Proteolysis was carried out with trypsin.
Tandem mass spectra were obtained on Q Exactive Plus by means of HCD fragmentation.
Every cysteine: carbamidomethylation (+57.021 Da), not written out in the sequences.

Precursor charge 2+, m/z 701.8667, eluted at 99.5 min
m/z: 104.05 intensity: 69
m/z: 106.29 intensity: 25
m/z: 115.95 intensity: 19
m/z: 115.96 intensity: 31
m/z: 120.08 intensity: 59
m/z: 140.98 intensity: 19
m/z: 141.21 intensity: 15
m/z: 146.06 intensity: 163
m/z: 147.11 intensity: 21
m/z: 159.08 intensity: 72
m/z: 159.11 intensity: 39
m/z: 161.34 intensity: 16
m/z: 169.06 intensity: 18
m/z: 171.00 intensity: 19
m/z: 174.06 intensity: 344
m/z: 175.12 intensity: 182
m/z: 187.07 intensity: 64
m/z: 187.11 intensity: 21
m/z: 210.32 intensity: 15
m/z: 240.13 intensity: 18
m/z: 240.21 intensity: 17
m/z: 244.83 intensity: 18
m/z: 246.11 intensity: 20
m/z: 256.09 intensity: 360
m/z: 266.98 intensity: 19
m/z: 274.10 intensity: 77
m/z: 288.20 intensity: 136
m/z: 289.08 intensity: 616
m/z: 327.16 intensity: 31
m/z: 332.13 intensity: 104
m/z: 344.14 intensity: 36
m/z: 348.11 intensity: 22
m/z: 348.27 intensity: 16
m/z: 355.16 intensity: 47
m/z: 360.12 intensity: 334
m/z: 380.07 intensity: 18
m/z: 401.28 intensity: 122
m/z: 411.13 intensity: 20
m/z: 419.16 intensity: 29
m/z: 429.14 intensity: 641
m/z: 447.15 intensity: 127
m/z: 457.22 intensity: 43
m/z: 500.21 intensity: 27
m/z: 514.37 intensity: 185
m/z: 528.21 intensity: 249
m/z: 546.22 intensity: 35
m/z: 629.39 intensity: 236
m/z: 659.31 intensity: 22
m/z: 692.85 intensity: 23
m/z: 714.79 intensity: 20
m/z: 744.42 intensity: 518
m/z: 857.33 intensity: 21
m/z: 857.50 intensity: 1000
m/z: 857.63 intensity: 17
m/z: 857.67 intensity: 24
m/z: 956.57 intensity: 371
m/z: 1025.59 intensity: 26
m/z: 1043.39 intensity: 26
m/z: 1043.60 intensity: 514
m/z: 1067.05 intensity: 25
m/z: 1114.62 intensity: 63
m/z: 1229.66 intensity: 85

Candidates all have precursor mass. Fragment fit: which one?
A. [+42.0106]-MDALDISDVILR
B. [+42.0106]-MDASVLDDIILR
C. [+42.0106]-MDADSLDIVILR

Option B. The b and y ion matches total 8 for A, 15 for B and 8 for C.

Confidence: very strong, 99%
Assigned peaks: {"y1": 175.12, "y2": 288.20, "y3": 401.28, "y4": 514.37, "y5": 629.39, "y6": 744.42, "y7": 857.50, "y8": 956.57, "y9": 1043.60, "y11": 1229.66, "b1": 174.06, "b2": 289.08, "b3": 360.12, "b4": 447.15, "b5": 546.22, "y9-H2O": 1025.59, "b4-H2O": 429.14, "b5-H2O": 528.21, "a1": 146.06, "a3": 332.13, "a4": 419.16, "int AS": 159.08, "int SV-CO": 159.11, "int DA": 187.07, "int SV": 187.11, "int DAS-H2O": 256.09, "int DAS": 274.10, "int LDD": 344.14, "int LDDI": 457.22, "imm. M": 104.05}